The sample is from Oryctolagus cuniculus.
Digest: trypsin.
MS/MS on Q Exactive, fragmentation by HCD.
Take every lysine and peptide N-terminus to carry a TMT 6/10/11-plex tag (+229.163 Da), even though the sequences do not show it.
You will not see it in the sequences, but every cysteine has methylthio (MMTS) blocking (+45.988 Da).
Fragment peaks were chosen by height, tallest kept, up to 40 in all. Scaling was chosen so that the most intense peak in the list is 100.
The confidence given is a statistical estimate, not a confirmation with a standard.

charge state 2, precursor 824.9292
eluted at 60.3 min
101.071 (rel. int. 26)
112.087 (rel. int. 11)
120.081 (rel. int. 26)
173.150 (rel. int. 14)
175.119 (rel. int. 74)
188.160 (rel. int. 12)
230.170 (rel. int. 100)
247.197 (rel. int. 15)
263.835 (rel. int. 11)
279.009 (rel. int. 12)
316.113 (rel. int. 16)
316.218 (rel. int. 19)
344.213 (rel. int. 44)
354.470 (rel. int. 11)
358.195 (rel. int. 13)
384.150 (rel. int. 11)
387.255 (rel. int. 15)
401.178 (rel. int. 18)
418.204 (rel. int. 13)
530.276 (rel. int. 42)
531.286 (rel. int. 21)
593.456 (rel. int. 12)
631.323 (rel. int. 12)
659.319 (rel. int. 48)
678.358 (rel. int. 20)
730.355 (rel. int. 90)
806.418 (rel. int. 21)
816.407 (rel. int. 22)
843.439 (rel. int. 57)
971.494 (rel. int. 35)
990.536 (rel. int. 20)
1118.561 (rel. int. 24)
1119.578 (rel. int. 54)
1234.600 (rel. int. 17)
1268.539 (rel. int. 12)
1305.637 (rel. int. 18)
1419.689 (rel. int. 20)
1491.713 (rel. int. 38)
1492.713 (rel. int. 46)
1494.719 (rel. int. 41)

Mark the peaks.
y1 +R: 175.119
y3 +NE: 418.204
y4 +I: 531.286
y5 +F: 678.358
y6 +Q: 806.418
y8 +AI: 990.536
y9 +E: 1119.578
y10 +D: 1234.600
y11 +A: 1305.637
b1 +N: 344.213
b3 +AD: 530.276
b4 +E: 659.319
b5 +A: 730.355
b6 +I: 843.439
b7 +Q: 971.494
b8 +F: 1118.561
y3-NH3: 401.178
a1: 316.218
a2: 387.255
a4: 631.323
precursor-NH3²⁺: 816.407
internal ADE: 316.113
imm. Q: 101.071
imm. R-NH3: 112.087
imm. F: 120.081
whole tag: 230.170

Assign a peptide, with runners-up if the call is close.
NADEAIQFINER
Conf.: 99%

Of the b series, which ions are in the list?
b1, b3, b4, b5, b6, b7 and b8.